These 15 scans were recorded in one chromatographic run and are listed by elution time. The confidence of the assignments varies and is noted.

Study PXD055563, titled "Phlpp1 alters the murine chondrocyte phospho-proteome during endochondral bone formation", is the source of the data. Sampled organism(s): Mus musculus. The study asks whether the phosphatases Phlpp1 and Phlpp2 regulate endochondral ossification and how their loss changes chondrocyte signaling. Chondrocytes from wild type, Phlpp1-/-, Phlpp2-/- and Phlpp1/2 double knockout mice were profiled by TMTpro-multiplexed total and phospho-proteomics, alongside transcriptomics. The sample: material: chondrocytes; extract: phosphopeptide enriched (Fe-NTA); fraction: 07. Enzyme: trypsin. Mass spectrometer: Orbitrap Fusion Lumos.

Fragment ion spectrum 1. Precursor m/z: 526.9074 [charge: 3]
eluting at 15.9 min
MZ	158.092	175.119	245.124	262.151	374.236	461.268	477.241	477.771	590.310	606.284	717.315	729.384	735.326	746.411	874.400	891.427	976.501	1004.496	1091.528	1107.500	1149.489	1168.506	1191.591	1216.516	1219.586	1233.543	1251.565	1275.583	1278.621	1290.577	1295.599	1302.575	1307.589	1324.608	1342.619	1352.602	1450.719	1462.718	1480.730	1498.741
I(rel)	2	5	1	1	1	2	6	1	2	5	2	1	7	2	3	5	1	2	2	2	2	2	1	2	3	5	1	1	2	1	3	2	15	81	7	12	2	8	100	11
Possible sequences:
1. [+304.2071]-S[+79.9663]SEREESQSR	0.90
2. [+304.2071]-SS[+79.9663]EREESQSR	0.05
Molecular formula: C52[13C]7H101N18[15N]2O28P | Calculated mass: 1577.7007 Da | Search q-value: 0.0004
Assigned peaks (first sequence):
158.092,y1-17
175.119,y1
245.124,y2-17
262.151,y2
461.268,b2-98
477.241,y4
590.310,b3-98
606.284,y5
717.315,y6-18
735.326,y6
746.411,b4-98
874.400,y7-17
891.427,y7
1004.496,b6-98
1091.528,b7-98
1107.500,y9
1219.586,b8-98

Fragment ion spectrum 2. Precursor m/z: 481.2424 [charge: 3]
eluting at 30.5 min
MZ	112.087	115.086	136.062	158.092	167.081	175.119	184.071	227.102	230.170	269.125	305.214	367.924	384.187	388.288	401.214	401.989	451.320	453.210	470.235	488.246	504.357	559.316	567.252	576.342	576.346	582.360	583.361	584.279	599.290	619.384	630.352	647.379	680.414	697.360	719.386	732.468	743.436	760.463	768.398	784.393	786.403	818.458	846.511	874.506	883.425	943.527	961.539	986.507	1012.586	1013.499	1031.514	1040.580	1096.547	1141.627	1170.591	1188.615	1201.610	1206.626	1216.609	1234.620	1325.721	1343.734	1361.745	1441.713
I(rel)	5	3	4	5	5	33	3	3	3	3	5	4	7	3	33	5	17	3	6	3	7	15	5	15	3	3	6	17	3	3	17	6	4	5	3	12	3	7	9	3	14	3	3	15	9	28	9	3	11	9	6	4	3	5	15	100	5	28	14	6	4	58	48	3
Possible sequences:
1. [+304.2071]-RDAINS[+79.9663]PER	0.99
Molecular formula: C50[13C]7H98N17[15N]2O22P | Calculated mass: 1440.7047 Da | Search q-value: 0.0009
Assigned peaks:
112.087,Imm-R-17
158.092,y1-17
175.119,y1
305.214,whole tag
384.187,y3-17
401.214,y3
470.235,y4-98
559.316,b2-17
576.342,b2
584.279,y5-98
619.384,a3
630.352,b3-17
647.379,b3
697.360,y6-98
732.468,a4
743.436,b4-17
760.463,b4
768.398,y7-98
846.511,a5
874.506,b5
883.425,y8-98
943.527,b6-98
1040.580,b7-98
1441.713,prec

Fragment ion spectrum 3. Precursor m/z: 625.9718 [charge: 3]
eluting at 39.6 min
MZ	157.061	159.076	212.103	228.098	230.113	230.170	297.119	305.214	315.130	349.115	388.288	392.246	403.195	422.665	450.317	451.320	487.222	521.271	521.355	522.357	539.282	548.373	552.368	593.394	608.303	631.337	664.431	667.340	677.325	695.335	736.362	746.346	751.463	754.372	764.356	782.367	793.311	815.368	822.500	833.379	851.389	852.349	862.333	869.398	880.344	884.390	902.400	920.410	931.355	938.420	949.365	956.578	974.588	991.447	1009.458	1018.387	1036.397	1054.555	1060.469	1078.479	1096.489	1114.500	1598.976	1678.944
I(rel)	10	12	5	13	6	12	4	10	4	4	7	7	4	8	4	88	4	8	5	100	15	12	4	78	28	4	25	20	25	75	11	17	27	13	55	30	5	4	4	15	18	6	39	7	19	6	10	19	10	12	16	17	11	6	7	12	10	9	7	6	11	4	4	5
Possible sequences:
1. [+304.2071]-SM[+15.9949]S[+79.9663]SSSSASAAAK[+304.2071]	0.90
2. [+304.2071]-SM[+15.9949]SS[+79.9663]SSSASAAAK[+304.2071]	0.05
Molecular formula: C60[13C]14H129N16[15N]4O31PS | Calculated mass: 1874.8942 Da | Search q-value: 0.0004
Assigned peaks (first sequence):
159.076,internal SA
212.103,internal ASA-18
230.113,internal ASA
305.214,whole tag
392.246,b1
451.320,y1
521.271,b2-18
522.357,y2
539.282,b2
593.394,y3
608.303,b3-98
664.431,y4
695.335,b4-98
751.463,y5
782.367,b5-98
793.311,b4
822.500,y6
852.349,a5
862.333,b5-18
869.398,b6-98
880.344,b5
949.365,b6-18
1036.397,b7-18
1114.500,b9-98

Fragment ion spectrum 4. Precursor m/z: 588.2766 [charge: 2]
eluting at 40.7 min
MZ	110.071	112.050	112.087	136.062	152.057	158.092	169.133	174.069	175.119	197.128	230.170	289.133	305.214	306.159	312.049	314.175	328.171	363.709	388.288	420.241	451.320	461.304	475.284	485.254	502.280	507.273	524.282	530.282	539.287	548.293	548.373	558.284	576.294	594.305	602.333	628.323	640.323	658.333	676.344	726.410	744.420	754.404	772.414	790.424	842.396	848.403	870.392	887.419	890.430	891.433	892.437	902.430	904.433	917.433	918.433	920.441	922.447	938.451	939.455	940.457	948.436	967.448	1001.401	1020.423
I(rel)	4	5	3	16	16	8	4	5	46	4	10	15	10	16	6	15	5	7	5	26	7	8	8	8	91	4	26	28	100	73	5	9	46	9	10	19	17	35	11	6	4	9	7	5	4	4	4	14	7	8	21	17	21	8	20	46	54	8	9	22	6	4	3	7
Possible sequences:
1. [+304.2071]-DSS[+79.9663]PVMR	0.99
Molecular formula: C39[13C]7H80N11[15N]2O18PS | Calculated mass: 1174.5378 Da | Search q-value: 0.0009
Assigned peaks:
112.087,Imm-R-17
158.092,y1-17
175.119,y1
289.133,y2-17
305.214,whole tag
306.159,y2
328.171,internal PVM
420.241,b1
485.254,y4-17
502.280,y4
507.273,b2
539.287,prec-98(2+)
576.294,b3-98
658.333,y6-98
772.414,b5-98
842.396,a5
870.392,b5

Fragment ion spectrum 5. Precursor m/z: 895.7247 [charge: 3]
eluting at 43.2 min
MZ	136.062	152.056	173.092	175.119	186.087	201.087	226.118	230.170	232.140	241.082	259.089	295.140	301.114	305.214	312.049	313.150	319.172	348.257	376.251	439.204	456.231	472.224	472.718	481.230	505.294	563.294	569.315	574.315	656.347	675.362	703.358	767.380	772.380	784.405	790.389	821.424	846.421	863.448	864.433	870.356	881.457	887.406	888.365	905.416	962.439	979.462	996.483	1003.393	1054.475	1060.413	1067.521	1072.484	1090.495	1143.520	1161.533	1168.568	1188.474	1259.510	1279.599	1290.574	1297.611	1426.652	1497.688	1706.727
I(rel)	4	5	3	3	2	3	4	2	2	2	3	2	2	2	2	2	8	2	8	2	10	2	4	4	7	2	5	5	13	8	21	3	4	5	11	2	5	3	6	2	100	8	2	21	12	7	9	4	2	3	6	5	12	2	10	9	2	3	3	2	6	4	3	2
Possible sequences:
1. [+304.2071]-AES[+79.9663]ESDGQAEETADPQSLHSGR	0.98
Molecular formula: C98[13C]7H167N30[15N]2O48P | Calculated mass: 2684.1524 Da
Assigned peaks:
173.092,internal TA
175.119,y1
186.087,internal GQ
201.087,internal AE
226.118,internal PQ
232.140,y2
295.140,internal PQS-18
301.114,internal DGQ
305.214,whole tag
313.150,internal PQS
319.172,y3
348.257,a1
376.251,b1
439.204,y4-17
456.231,y4
505.294,b2
563.294,internal PQSLH
569.315,y5
574.315,b3-98
656.347,y6
703.358,b4-98
767.380,y7-17
784.405,y7
790.389,b5-98
863.448,y8-18
864.433,y8-17
870.356,b5-18
881.457,y8
888.365,b5
905.416,b6-98
962.439,b7-98
979.462,y9-17
996.483,y9
1003.393,b6
1060.413,b7
1067.521,y10
1090.495,b8-98
1161.533,b9-98
1168.568,y11
1188.474,b8
1259.510,b9
1279.599,y12-18
1290.574,b10-98
1297.611,y12
1426.652,y13
1497.688,y14
1706.727,b14-98

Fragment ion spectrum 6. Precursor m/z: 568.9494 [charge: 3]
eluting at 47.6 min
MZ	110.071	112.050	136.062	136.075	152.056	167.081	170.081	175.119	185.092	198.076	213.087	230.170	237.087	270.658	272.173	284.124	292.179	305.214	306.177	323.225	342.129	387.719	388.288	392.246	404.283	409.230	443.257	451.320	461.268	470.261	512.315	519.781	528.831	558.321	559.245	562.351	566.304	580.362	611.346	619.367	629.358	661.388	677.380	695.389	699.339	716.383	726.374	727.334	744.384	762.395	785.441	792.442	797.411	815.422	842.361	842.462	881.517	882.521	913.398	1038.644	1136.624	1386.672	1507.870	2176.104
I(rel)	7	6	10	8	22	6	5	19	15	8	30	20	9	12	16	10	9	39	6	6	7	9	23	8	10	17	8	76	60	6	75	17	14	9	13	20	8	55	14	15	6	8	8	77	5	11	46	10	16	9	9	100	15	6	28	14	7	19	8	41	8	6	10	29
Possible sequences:
1. [+304.2071]-SS[+79.9663]PADAPDEK[+304.2071]	0.99
Molecular formula: C57[13C]14H116N13[15N]4O28P | Calculated mass: 1703.8264 Da | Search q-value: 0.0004
Assigned peaks:
185.092,internal PD-28
213.087,internal PD
284.124,internal PAD
305.214,whole tag
342.129,internal PDE
387.719,y4-18(2+)
392.246,b1
451.320,y1
461.268,b2-98
558.321,b3-98
559.245,b2
562.351,y2-18
580.362,y2
629.358,b4-98
677.380,y3-18
695.389,y3
699.339,a4
727.334,b4
744.384,b5-98
792.442,y4
815.422,b6-98
842.361,b5
913.398,b6

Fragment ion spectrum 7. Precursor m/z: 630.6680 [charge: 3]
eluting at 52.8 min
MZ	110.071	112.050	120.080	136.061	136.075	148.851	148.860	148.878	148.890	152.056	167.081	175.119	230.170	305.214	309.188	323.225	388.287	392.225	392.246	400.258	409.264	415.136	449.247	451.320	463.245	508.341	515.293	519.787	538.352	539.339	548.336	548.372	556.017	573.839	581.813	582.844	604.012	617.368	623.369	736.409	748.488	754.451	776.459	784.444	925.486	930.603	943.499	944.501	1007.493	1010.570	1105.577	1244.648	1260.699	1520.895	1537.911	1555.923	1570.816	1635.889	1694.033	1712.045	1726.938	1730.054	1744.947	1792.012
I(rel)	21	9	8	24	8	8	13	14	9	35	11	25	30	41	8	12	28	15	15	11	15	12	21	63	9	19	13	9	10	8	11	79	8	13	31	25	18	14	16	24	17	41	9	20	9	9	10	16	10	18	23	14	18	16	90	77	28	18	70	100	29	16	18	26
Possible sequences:
1. [+304.2071]-SRS[+79.9663]PIIHS[+79.9663]PK[+304.2071]	0.99
Molecular formula: C65[13C]14H136N18[15N]4O26P2 | Calculated mass: 1888.9822 Da | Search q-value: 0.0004
Assigned peaks:
110.071,Imm-H
305.214,whole tag
309.188,b3-98(2+)
392.246,b1
451.320,y1
463.245,b5(2+)
519.787,b6(2+)
539.339,y7-98(2+)
548.372,y2
617.368,b3-98
754.451,y4-98
925.486,b5
1244.648,b8-98

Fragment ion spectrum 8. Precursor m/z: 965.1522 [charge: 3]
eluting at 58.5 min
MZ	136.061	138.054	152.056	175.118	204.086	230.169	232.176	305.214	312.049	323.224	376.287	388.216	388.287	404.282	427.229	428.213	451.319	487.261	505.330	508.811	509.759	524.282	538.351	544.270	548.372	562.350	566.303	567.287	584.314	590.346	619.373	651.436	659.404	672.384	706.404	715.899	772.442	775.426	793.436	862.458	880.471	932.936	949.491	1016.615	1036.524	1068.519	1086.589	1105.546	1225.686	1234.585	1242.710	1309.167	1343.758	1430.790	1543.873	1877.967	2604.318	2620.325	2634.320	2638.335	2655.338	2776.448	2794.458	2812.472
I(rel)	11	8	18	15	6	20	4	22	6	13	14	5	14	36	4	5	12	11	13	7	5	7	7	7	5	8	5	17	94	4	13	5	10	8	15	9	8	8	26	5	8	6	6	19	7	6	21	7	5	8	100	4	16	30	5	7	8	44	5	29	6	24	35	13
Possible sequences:
1. [+304.2071]-VTGGSSSS[+79.9663]SSELSTPEK[+304.2071]PPSQR	0.35
2. [+304.2071]-VTGGSSSSS[+79.9663]SELSTPEK[+304.2071]PPSQR	0.35
3. [+304.2071]-VTGGSSSSSS[+79.9663]ELSTPEK[+304.2071]PPSQR	0.20
4. [+304.2071]-VTGGSSS[+79.9663]SSSELSTPEK[+304.2071]PPSQR	0.10
Assigned peaks (first sequence):
175.118,y1
305.214,whole tag
376.287,a1
404.282,b1
487.261,y4
505.330,b2
508.811,y6(2+)
562.350,b3
566.303,y5-18
567.287,y5-17
584.314,y5
619.373,b4
659.404,internal PEK[+304.2071]
672.384,y9(2+)
706.404,b5
715.899,y10(2+)
772.442,y11(2+)
775.426,b6-18
793.436,b6
862.458,b7-18
880.471,b7
949.491,b8-98
1016.615,y6
1036.524,b9-98
1225.686,y8-17
1242.710,y8
1343.758,y9
1430.790,y10
1543.873,y11

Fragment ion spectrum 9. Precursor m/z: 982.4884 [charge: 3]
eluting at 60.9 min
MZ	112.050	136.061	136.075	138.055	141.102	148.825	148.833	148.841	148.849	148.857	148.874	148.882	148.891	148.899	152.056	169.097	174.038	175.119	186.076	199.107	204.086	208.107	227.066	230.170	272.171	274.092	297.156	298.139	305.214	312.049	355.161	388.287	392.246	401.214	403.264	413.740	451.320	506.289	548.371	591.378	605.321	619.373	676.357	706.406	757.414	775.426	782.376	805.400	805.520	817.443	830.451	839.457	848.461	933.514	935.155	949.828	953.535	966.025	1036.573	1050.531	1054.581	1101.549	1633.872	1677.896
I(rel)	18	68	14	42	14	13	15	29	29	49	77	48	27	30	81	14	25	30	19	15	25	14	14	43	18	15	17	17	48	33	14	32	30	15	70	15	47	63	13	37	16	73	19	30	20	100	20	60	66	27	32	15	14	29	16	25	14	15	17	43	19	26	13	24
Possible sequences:
1. [+304.2071]-SNISS[+79.9663]PVT[+79.9663]PTAASSSSTTPTRK[+304.2071]	0.30
2. [+304.2071]-SNISS[+79.9663]PVTPTAASSSSTT[+79.9663]PTRK[+304.2071]	0.20
3. [+304.2071]-SNISS[+79.9663]PVTPTAAS[+79.9663]SSSTTPTRK[+304.2071]	0.05
4. [+304.2071]-SNISS[+79.9663]PVTPTAASS[+79.9663]SSTTPTRK[+304.2071]	0.05
Assigned peaks (first sequence):
305.214,whole tag
392.246,b1
403.264,y4(2+)
451.320,y1
506.289,b2
591.378,a3
619.373,b3
706.406,b4
775.426,b5-98
805.520,y4
839.457,y14-18(2+)
848.461,y14(2+)
949.828,prec-98(3+)
1677.896,y14-18

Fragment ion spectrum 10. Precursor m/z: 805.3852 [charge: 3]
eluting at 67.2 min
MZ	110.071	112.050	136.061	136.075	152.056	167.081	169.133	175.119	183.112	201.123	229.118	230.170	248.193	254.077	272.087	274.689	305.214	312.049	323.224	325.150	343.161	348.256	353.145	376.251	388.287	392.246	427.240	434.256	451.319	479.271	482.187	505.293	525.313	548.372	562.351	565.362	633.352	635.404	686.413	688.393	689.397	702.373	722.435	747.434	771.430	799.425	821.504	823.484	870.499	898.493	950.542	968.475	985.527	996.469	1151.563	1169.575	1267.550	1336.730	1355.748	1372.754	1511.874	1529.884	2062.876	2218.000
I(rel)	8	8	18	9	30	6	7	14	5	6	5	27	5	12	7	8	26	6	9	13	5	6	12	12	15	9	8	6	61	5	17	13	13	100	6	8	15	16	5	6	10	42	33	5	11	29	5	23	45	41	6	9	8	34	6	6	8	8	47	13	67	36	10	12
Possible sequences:
1. [+304.2071]-AEQS[+79.9663]PVSS[+79.9663]DVEVSSPK[+304.2071]	0.95
Molecular formula: C84[13C]14H164N20[15N]4O41P2 | Calculated mass: 2413.1312 Da
Assigned peaks:
201.123,internal VE-28
229.118,internal VE
274.689,y2(2+)
305.214,whole tag
348.256,a1
376.251,b1
451.319,y1
505.293,b2
525.313,y7(2+)
548.372,y2
633.352,b3
635.404,y3
702.373,b4-98
722.435,y4
799.425,b5-98
821.504,y5
898.493,b6-98
950.542,y6
968.475,a6
985.527,b7-98
996.469,b6
1267.550,b9-98

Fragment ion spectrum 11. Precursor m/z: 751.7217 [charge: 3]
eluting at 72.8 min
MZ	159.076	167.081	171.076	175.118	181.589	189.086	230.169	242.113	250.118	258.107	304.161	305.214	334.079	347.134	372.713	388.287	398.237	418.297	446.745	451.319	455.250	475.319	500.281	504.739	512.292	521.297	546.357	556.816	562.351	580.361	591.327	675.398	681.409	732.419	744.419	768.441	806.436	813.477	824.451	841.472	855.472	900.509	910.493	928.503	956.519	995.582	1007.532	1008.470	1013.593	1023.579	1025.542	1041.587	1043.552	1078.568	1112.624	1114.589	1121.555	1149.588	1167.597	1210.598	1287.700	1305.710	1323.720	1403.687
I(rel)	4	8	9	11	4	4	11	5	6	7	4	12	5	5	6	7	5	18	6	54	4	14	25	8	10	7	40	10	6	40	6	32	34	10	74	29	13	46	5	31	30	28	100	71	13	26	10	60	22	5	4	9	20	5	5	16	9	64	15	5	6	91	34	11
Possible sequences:
1. [+304.2071]-LGAES[+79.9663]PSIASTSSTEK[+304.2071]	0.99
Molecular formula: C80[13C]14H160N19[15N]4O37P | Calculated mass: 2252.1434 Da
Assigned peaks:
159.076,internal AS
171.076,internal ST-18
189.086,internal ST
258.107,internal GAE
305.214,whole tag
418.297,b1
451.319,y1
475.319,b2
546.357,b3
562.351,y2-18
580.361,y2
675.398,b4
681.409,y3
744.419,b5-98
768.441,y4
841.472,b6-98
855.472,y5
928.503,b7-98
956.519,y6
1008.470,b7-18
1025.542,y7-18
1041.587,b8-98
1043.552,y7
1112.624,b9-98
1114.589,y8
1121.555,b8-18
1210.598,b9

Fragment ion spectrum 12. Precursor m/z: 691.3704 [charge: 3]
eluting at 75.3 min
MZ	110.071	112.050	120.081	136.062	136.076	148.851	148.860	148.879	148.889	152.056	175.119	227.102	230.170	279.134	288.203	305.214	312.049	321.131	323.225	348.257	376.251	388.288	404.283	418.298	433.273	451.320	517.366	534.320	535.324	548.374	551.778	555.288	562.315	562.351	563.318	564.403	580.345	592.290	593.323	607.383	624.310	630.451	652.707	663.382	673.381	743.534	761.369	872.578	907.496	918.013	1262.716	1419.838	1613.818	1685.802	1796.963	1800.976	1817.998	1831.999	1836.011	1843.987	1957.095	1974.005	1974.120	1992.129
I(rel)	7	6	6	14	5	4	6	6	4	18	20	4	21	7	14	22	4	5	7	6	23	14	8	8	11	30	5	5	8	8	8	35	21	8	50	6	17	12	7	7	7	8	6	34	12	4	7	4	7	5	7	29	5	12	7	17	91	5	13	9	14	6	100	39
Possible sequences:
1. [+304.2071]-VLLLEANRHS[+79.9663]PGPER	0.99
Molecular formula: C81[13C]7H148N25[15N]2O28P | Calculated mass: 2071.0900 Da | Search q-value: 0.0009
Assigned peaks:
110.071,Imm-H
175.119,y1
305.214,whole tag
404.283,b1
517.366,b2
551.778,y10-98(2+)
555.288,y5
607.383,b8(2+)
624.310,y6-98
630.451,b3
743.534,b4
761.369,y7-98
872.578,b5
1419.838,b10-98

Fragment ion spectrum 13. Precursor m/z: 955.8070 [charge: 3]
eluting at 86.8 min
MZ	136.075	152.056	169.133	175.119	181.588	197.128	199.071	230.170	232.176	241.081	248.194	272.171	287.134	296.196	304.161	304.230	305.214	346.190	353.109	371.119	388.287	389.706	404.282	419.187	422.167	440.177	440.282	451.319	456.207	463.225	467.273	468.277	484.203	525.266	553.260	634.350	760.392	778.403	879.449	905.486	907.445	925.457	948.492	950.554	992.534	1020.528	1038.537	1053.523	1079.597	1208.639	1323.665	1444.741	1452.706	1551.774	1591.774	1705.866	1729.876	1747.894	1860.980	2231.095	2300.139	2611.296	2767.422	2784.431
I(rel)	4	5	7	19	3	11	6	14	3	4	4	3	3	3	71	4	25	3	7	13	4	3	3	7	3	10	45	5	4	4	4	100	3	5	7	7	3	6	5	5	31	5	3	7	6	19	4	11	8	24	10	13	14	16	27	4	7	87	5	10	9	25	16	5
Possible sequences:
1. [+304.2071]-YPS[+79.9663]GSEIPVVEDEEK[+304.2071]VDER	0.75
2. [+304.2071]-YPSGS[+79.9663]EIPVVEDEEK[+304.2071]VDER	0.25
Assigned peaks (first sequence):
136.075,Imm-Y
169.133,internal PV-28
175.119,y1
197.128,internal PV
287.134,y2-17
296.196,internal PVV
304.161,y2
305.214,whole tag
419.187,y3
440.282,a1
467.273,y5-17(2+)
468.277,b1
634.350,b3-98
778.403,b5-98
907.445,b6-98
950.554,y5
1020.528,b7-98
1079.597,y6
1208.639,y7
1323.665,y8
1452.706,y9
1551.774,y10
1729.876,y12-18
1747.894,y12
1860.980,y13
2300.139,y18-98

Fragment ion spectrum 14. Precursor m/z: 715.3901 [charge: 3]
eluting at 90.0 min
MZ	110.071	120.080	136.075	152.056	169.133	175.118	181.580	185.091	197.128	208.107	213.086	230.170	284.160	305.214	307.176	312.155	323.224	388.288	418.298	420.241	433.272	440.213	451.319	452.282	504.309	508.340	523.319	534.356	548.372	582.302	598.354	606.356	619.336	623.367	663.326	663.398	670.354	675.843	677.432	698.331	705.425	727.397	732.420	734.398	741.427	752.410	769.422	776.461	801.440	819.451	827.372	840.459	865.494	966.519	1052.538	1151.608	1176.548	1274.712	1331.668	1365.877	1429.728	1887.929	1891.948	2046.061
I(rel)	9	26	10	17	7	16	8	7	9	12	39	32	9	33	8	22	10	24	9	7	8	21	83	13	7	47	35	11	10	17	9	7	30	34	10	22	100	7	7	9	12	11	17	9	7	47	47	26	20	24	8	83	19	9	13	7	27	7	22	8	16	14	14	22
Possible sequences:
1. [+304.2071]-FAM[+15.9949]VAPDVQIEDGK[+304.2071]	0.99
Molecular formula: C83[13C]14H156N18[15N]4O29S | Calculated mass: 2143.1480 Da | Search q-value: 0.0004
Assigned peaks:
120.080,Imm-F
185.091,internal PD-28
213.086,internal PD
305.214,whole tag
312.155,internal PDV
440.213,internal PDVQ
451.319,y1
452.282,b1
508.340,y2
523.319,b2
606.356,b3-64
623.367,y3
670.354,b3
705.425,b4-64
734.398,y4-18
741.427,a4
752.410,y4
769.422,b4
776.461,b5-64
840.459,b5
865.494,y5
1052.538,b7
1151.608,b8

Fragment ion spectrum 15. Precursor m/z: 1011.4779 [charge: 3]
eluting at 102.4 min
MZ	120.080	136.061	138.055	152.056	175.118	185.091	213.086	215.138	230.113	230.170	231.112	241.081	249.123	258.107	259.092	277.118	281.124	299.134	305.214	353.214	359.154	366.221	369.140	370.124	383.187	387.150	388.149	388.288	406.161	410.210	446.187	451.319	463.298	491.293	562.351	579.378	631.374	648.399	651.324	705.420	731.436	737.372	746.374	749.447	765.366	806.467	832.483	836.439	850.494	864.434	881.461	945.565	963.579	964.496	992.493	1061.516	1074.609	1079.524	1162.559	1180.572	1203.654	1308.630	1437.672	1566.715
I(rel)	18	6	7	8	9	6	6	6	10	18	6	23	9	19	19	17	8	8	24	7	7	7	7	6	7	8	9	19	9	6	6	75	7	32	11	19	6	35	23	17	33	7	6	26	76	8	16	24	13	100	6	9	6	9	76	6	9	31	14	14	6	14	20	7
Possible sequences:
1. [+304.2071]-WC[+57.0215]NVQSTQEEFEELTTS[+79.9663]QK[+304.2071]	0.99
Molecular formula: C115[13C]14H201N28[15N]4O47PS | Calculated mass: 3031.4131 Da | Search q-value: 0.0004
Assigned peaks:
120.080,Imm-F
215.138,internal LT
230.113,internal TQ
241.081,internal EE-18
249.123,internal EF-28
258.107,internal QE
259.092,internal EE
277.118,internal EF
305.214,whole tag
359.154,internal TQE
369.140,internal QEE-18
387.150,internal QEE
388.149,internal EEF-18
406.161,internal EEF
446.187,internal STQE
451.319,y1
463.298,a1
491.293,b1
562.351,y2-17
579.378,y2
648.399,y3-98
651.324,b2
737.372,a3
746.374,y3
749.447,y4-98
765.366,b3
836.439,a4
850.494,y5-98
864.434,b4
963.579,y6-98
964.496,a5
992.493,b5
1061.516,b6-18
1079.524,b6
1162.559,b7-18
1180.572,b7
1308.630,b8
1437.672,b9
1566.715,b10